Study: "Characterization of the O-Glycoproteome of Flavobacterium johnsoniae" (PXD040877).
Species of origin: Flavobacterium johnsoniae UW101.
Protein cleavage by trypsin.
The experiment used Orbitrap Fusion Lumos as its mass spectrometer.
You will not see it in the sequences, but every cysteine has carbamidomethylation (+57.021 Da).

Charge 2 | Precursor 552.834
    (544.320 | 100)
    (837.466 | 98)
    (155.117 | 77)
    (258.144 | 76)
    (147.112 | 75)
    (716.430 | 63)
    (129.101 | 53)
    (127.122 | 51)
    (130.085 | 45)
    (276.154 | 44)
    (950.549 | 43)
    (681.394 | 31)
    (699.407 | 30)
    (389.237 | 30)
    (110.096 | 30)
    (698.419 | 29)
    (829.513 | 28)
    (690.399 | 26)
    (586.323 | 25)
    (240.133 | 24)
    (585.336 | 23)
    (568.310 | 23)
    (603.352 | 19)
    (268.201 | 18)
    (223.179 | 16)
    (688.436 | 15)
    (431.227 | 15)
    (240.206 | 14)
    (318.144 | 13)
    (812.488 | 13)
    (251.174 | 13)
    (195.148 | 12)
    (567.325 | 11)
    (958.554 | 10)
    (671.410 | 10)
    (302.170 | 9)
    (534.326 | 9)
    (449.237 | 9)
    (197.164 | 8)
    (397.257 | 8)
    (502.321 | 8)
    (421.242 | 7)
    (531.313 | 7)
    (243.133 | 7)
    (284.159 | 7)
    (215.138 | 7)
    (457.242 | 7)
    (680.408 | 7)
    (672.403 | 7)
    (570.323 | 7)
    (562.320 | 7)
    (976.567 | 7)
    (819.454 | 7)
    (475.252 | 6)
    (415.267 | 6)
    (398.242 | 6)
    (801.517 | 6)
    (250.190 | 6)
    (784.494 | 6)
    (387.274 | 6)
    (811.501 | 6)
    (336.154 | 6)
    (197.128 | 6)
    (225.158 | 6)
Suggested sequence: [+26.0157]-KLFSTLLEK (fairly high)
Modifications: an acetaldehyde adduct on the N-terminus; Monoisotopic mass: 1103.6590 Da; Backbone bonds with an ion: 7 of 8; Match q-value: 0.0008; Species: Flavobacterium johnsoniae; Order not shown by the fragments: S4-T5
Peak labels:
a(1)	127.122
y(1)-H2O	129.101
y(1)-NH3	130.085
y(1)	147.112
b(1)	155.117
int TL-H2O	197.128
int TL	215.138
a(2)	240.206
int LE	243.133
b(2)-H2O	250.190
b(2)-NH3	251.174
y(2)-H2O	258.144
b(2)	268.201
y(2)	276.154
int STL-H2O	284.159
int STL	302.170
int FST-H2O	318.144
int FST	336.154
a(3)	387.274
y(3)	389.237
b(3)-H2O	397.257
b(3)-NH3	398.242
b(3)	415.267
int LFST	449.237
y(4)	502.321
parent-NH3++	544.320
b(5)-H2O	585.336
b(5)-NH3	586.323
b(5)	603.352
a(6)	688.436
y(6)	690.399
b(6)-H2O	698.419
b(6)-NH3	699.407
b(6)	716.430
a(7)	801.517
b(7)-H2O	811.501
b(7)-NH3	812.488
y(7)-H2O	819.454
b(7)	829.513
y(7)	837.466
y(8)	950.549
b(8)	958.554